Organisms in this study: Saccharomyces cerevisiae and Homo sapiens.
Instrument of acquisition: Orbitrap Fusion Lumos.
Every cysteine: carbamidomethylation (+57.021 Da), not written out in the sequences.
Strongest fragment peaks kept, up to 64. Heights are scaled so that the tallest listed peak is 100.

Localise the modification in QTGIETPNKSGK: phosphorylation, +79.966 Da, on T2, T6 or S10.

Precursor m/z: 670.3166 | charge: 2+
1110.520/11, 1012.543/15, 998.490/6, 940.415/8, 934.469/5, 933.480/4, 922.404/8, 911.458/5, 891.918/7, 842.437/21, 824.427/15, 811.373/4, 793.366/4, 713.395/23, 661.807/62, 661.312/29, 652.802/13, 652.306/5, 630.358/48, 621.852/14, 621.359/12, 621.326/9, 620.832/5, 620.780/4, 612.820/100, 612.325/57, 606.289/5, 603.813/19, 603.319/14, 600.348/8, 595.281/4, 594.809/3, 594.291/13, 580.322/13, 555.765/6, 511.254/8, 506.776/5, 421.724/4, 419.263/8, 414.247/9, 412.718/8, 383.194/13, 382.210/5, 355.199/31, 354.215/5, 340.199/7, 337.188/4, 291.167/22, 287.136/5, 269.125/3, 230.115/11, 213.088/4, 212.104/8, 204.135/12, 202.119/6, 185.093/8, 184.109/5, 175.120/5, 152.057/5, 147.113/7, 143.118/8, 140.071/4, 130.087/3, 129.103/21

Supporting ion data: b2 at 230.115, y8 at 940.415 and y10 at 1110.520. Fit: T6, not T2. Placement on T6 fits y3 at 291.167, y4 at 419.263 and y6 at 630.358; placement on S10 does not. T6 bears the modification, and the peptide is QTGIET[+79.9663]PNKSGK.

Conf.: 99%
Identified fragments:
- 147.113: y1
- 204.135: y2
- 291.167: y3
- 419.263: y4
- 630.358: y6
- 811.373: y7
- 940.415: y8
- 1110.520: y10
- 555.765: y10++
- 606.289: y11++
- 230.115: b2
- 287.136: b3
- 129.103: y1-H2O
- 130.087: y1-NH3
- 713.395: y7-H3PO4
- 793.366: y7-H2O
- 842.437: y8-H3PO4
- 922.404: y8-H2O
- 421.724: y8-H3PO4++
- 1012.543: y10-H3PO4
- 506.776: y10-H3PO4++
- 212.104: b2-H2O
- 213.088: b2-NH3
- 269.125: b3-H2O
- 382.210: b4-H2O
- 383.194: b4-NH3
- 511.254: b5-H2O
- 202.119: a2
- 621.326: parent-H3PO4++
- 661.312: parent-H2O++
- 661.807: parent-NH3++
- 340.199: internal PNK